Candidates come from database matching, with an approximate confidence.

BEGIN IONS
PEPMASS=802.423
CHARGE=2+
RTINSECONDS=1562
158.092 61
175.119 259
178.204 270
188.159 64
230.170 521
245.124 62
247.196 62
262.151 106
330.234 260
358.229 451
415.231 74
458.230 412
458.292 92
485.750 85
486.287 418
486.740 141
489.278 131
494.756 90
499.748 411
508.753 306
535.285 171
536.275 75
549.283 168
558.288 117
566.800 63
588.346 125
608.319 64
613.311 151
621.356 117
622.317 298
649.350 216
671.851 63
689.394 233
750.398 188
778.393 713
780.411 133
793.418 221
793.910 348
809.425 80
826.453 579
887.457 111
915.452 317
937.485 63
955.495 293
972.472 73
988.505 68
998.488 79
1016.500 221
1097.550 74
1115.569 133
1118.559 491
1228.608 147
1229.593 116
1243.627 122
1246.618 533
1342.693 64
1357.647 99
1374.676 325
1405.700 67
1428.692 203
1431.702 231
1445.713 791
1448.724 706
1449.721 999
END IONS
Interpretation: (tmt)-QQYEHTVQVSR
Posterior probability: 0.99
Modifications: a TMT 6/10/11-plex tag on the N-terminus; Elemental formula: C66[13C]4H111N20[15N]O22; Theoretical neutral mass: 1602.8317 Da; Share of listed intensity explained: 68%; Backbone bonds with an ion: 10 of 10; Protein: SEC14-like protein 2 (Sec14l2, Q99J08); Protein's organism: Mus musculus; Residues the ladder does not order: none
Matched peaks:
  175.119 y1
  262.151 y2
  489.278 y4
  588.346 y5
  689.394 y6
  826.453 y7
  955.495 y8
  1118.559 y9
  1246.618 y10
  358.229 b1
  486.287 b2
  649.350 b3
  778.393 b4
  915.452 b5
  458.230 b5++
  1016.500 b6
  508.753 b6++
  1115.569 b7
  558.288 b7++
  1243.627 b8
  622.317 b8++
  1342.693 b9
  671.851 b9++
  158.092 y1-NH3
  245.124 y2-NH3
  809.425 y7-NH3
  937.485 y8-H2O
  1228.608 y10-H2O
  1229.593 y10-NH3
  998.488 b6-H2O
  499.748 b6-H2O++
  1097.550 b7-H2O
  549.283 b7-H2O++
  613.311 b8-H2O++
  330.234 a1
  458.292 a2
  621.356 a3
  750.398 a4
  887.457 a5
  988.505 a6
  793.418 precursor-H2O++
  793.910 precursor-NH3++
  230.170 cleaved tag

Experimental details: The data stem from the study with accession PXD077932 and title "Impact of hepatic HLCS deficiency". The sample was sourced from Mus musculus. Experimental condition: run type: fraction series; material: liver; genotype: Hlcs floxed; time: 24 h fasted; tmt mix: eGFP-injected control and iCre-injected Hlcs liver knockout; fraction: 9. The digestion used trypsin. Mass spectrometer Orbitrap Fusion Lumos, fragmentation HCD.